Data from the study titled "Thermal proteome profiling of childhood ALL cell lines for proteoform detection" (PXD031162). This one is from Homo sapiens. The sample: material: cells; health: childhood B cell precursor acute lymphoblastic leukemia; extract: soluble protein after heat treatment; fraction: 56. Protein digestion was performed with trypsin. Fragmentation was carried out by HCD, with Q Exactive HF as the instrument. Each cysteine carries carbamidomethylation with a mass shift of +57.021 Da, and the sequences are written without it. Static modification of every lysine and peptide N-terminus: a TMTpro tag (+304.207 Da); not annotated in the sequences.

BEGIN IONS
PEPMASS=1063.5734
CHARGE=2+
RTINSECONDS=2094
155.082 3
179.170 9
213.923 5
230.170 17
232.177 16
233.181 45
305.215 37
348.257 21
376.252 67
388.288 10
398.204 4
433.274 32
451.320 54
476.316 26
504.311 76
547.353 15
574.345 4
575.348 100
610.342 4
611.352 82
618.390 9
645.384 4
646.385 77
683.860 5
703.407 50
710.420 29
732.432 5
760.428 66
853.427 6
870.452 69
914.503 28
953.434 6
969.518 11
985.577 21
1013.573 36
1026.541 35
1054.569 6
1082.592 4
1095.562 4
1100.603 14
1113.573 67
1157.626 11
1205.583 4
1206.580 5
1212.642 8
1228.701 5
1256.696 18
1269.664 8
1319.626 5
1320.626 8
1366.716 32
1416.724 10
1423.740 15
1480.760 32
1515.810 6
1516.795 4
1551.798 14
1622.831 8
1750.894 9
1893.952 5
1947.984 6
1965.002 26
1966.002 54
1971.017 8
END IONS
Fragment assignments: {"y1": 451.320, "y2": 611.352, "y3": 710.420, "y4": 870.452, "y5": 969.518, "y6": 1026.541, "y7": 1113.573, "y8": 1212.642, "y9": 1269.664, "y10": 1366.716, "y10++": 683.860, "y11": 1423.740, "y12": 1480.760, "y13": 1551.798, "y14": 1622.831, "y16": 1750.894, "b1": 376.252, "b2": 433.274, "b3": 504.311, "b4": 575.348, "b5": 646.385, "b6": 703.407, "b7": 760.428, "b9": 914.503, "b10": 1013.573, "b11": 1100.603, "b12": 1157.626, "b13": 1256.696, "b14": 1416.724, "y4-NH3": 853.427, "y7-H2O": 1095.562, "b11-H2O": 1082.592, "a1": 348.257, "a3": 476.316, "a4": 547.353, "a5": 618.390, "a7": 732.432, "a10": 985.577, "a13": 1228.701, "p-H2O++": 1054.569, "internal GP": 155.082, "internal PGVSG": 398.204, "cleaved tag": 305.215}
Best candidate: AGAAAGGPGVSGVCVCK [near certain, 99%]
PTMs: only the fixed ones
Formula: C77[13C]14H154N22[15N]4O27S2
Monoisotopic mass: 2125.1269 Da
Intensity explained: 83%
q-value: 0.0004
Protein's organism: Homo sapiens
Order not fixed by the main ion series: none